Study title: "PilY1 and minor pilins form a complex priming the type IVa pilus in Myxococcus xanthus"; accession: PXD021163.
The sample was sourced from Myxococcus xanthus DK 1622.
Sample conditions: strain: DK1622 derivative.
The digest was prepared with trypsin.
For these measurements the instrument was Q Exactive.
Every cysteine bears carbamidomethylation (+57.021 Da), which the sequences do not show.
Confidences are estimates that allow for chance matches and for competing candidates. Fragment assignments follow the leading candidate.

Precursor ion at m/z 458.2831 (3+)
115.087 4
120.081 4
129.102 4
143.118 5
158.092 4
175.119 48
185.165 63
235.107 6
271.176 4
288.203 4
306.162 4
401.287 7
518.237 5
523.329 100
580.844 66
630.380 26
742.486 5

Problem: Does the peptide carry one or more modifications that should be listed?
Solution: Nope.

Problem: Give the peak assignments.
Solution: 175.119 is y(1), 288.203 is y(2), 401.287 is y(3), 742.486 is y(6), 523.329 is y(8) 2+, 580.844 is y(9) 2+, 630.380 is y(10) 2+, 158.092 is y(1)-NH3, 271.176 is y(2)-NH3, 185.165 is a(2), 120.081 is Imm-F

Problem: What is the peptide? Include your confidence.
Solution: LVDFRDLLLLR (prob. 99%)

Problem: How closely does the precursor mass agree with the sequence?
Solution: Error +2.7 ppm vs. calculated m/z 458.2819.

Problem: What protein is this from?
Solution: DUF4340 domain-containing protein (MXAN_0446, Q1DF57), residues 316 to 326.